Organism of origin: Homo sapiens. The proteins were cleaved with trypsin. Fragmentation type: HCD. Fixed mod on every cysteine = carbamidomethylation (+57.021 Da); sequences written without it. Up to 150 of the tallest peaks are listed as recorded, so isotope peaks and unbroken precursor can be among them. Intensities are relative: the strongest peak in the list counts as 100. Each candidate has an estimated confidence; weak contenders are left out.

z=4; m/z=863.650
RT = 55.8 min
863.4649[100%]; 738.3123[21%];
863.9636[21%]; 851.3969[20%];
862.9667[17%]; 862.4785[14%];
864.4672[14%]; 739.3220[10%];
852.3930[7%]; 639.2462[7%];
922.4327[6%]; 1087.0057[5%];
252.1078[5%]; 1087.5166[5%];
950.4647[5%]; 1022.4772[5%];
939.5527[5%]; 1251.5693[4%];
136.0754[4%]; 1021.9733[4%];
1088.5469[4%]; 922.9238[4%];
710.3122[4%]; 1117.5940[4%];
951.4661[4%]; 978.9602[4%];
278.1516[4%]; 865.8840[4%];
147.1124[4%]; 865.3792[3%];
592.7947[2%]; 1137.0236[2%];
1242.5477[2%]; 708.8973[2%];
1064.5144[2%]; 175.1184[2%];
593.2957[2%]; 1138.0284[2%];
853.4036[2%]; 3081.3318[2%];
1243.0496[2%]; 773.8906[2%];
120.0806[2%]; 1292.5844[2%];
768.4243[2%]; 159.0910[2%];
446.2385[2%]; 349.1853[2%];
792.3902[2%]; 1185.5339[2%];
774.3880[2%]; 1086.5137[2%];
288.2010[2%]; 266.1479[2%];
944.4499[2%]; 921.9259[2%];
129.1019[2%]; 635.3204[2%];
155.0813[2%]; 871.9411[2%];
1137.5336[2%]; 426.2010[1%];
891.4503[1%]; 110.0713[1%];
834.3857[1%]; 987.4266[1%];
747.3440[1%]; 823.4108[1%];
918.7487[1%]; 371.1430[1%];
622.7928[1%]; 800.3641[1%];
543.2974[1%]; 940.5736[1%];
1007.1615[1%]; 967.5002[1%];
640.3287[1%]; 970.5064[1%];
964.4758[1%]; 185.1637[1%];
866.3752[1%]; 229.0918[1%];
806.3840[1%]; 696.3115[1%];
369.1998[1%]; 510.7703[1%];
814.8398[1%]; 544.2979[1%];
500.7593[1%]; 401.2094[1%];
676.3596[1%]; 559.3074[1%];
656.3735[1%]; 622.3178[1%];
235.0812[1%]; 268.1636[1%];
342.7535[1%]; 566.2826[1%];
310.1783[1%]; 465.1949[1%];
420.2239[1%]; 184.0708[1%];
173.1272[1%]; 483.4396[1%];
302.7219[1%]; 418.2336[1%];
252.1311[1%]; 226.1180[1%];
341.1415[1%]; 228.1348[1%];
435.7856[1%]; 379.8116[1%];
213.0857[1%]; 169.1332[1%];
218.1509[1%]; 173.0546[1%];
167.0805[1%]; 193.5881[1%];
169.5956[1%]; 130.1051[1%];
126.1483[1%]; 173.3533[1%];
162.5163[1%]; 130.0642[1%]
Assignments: y1 147.1124; y2 278.1516; y14²⁺ 865.3792; y15²⁺ 921.9259; y17²⁺ 1021.9733; y18²⁺ 1086.5137; y19²⁺ 1137.0236; y21²⁺ 1251.5693; b2 252.1078; b7 639.2462; b8 738.3123; b9 851.3969; b9²⁺ 426.2010; b10 950.4647; b11 1064.5144; b24²⁺ 1292.5844; y1-H2O 129.1019; y12-H2O²⁺ 747.3440; y20-H2O²⁺ 1185.5339; y21-H2O²⁺ 1242.5477; b2-NH3 235.0812; b9-NH3 834.3857; b14-H2O²⁺ 696.3115; imm. H 110.0713; imm. F 120.0806; imm. Y 136.0754; b8+i 739.3220; b9+i 852.3930; b9+2i 853.4036; y14²⁺+i 865.8840; b10+i 951.4661; y17²⁺+i 1022.4772; y19²⁺+i 1137.5336; y19²⁺+2i 1138.0284; y21-H2O²⁺+i 1243.0496
Best hit: NHSEGGGVIVNN(+0.98)TESILMSYDHVELTFNDMK - 75%; or NHSEGGGVIVN(+0.98)NTESILMSYDHVELTFNDMK - 10%
The site of the modification is ambiguous.
Taxon: Homo sapiens
Measured neutral mass: 3450.571 Da